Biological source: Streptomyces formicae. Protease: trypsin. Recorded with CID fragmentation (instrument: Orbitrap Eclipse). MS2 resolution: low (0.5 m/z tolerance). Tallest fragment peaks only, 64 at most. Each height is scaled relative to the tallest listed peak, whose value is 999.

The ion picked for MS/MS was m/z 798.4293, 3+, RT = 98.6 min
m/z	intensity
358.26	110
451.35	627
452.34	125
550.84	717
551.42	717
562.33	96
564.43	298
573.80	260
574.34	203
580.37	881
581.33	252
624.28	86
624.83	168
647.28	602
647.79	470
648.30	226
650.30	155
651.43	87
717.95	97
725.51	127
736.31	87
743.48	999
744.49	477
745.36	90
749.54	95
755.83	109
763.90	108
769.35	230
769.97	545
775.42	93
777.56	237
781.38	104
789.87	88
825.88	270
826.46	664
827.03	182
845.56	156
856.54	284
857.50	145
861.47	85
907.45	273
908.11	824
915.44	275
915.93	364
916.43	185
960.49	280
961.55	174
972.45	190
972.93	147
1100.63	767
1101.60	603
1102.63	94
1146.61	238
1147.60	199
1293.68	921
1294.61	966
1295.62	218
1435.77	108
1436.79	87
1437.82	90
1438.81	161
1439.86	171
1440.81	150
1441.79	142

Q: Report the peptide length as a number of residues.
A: Its length is 14 residues.

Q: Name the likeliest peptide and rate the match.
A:
1. (tmtpro)-ILDQADWM(ox)PFLYEK(tmtpro) - 99%

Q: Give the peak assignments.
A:
- 451.35: y(1)
- 580.37: y(2)
- 743.48: y(3)
- 856.54: y(4)
- 1100.63: y(6)
- 550.84: y(6)^2
- 624.83: y(7)^2
- 845.56: b(5)
- 960.49: b(6)
- 1146.61: b(7)
- 573.80: b(7)^2
- 1293.68: b(8)
- 647.28: b(8)^2
- 769.35: b(10)^2
- 825.88: b(11)^2
- 907.45: b(12)^2
- 562.33: y(2)-H2O
- 452.34: y(1) M+1
- 581.33: y(2) M+1
- 744.49: y(3) M+1
- 857.50: y(4) M+1
- 961.55: b(6) M+1
- 1101.60: y(6) M+1
- 1147.60: b(7) M+1